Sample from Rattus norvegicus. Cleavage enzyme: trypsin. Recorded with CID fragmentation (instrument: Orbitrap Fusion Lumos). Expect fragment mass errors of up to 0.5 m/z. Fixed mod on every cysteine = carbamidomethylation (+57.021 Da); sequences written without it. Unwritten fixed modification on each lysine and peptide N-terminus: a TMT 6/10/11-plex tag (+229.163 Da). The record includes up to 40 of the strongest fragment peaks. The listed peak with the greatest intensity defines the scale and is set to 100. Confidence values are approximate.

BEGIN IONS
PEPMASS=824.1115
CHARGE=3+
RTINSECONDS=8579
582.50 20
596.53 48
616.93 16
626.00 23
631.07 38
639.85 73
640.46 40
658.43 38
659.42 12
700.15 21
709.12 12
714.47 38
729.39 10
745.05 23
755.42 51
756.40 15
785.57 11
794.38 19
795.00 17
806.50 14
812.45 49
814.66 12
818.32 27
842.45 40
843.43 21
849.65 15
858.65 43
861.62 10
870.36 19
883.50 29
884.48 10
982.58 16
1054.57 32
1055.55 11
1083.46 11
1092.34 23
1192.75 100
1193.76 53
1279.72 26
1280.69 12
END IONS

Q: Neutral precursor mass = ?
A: 2469.313 Da, where the mass equals 3 times (m/z − 1.00728).

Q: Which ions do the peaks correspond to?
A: y6 658.43, y7 +P 755.42, y8 +Q 883.50, y9 +V 982.58, y11 +PL 1192.75, y12 +S 1279.72, y12^2+ 640.46, y13^2+ +H 709.12, b4 714.47, b5 +Q 842.45, b7 +PD 1054.57, b8^2+ +H 596.53, b9^2+ +S 639.85, b11^2+ +PL 745.05, b12^2+ +V 794.38, b13^2+ +Q 858.65, b18^2+ 1092.34, b12-H2O^2+ 785.57, b13-H2O^2+ 849.65, parent-H2O^3+ 818.32, y6 iso1 659.42, y7 iso1 756.40, b5 iso1 843.43, y8 iso1 884.48, b7 iso1 1055.55, y11 iso1 1193.76, y12 iso1 1280.69

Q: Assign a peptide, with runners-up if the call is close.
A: QLNEQPDHSPLVQPGLAELR
P(correct): 0.99

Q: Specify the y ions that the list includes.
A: y6, y7, y8, y9, y11, y12 and y13.

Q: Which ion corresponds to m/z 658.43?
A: Ion: y6. m/z: 658.43. Corresponds to the last 6 residues (GLAELR), charge 1+.